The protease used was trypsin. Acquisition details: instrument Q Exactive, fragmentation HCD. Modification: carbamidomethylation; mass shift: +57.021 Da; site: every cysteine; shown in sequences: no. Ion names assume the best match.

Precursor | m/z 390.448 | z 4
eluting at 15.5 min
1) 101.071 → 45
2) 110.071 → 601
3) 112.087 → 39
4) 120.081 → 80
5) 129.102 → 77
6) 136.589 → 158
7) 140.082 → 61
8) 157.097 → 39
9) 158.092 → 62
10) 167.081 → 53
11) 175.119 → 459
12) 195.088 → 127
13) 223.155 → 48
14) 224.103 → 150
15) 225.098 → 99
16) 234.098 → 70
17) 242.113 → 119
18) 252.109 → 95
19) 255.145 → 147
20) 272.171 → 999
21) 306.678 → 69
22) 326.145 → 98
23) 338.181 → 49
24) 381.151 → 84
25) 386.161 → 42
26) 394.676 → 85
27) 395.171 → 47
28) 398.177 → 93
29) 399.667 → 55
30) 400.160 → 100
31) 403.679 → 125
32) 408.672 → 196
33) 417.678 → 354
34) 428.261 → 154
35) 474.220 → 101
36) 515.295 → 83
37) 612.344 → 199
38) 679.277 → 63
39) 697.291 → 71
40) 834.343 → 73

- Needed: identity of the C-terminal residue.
  Arginine, written R.

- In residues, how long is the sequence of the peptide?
  The peptide is 15 residues long.

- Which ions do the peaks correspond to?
  m/z 175.12: y1+
m/z 272.17: y2+
m/z 136.59: y2++
m/z 428.26: y4+
m/z 515.30: y5+
m/z 612.34: y6+
m/z 306.68: y6++
m/z 195.09: b2+
m/z 252.11: b3+
m/z 381.15: b4+
m/z 697.29: b7+
m/z 834.34: b8+
m/z 417.68: b8++
m/z 474.22: b9++
m/z 158.09: y1-NH3+
m/z 255.15: y2-NH3+
m/z 234.10: b3-H2O+
m/z 679.28: b7-H2O+
m/z 408.67: b8-H2O++
m/z 129.10: int GV-CO
m/z 157.10: int GV
m/z 224.10: int PSG-H2O
m/z 225.10: int SH
m/z 242.11: int PSG
m/z 326.15: int TSH
m/z 338.18: int SHI
m/z 101.07: Imm-Q
m/z 110.07: Imm-H
m/z 112.09: Imm-R-NH3

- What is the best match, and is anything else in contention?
  HGGEQTSHIPSGVPR [very high, 99%]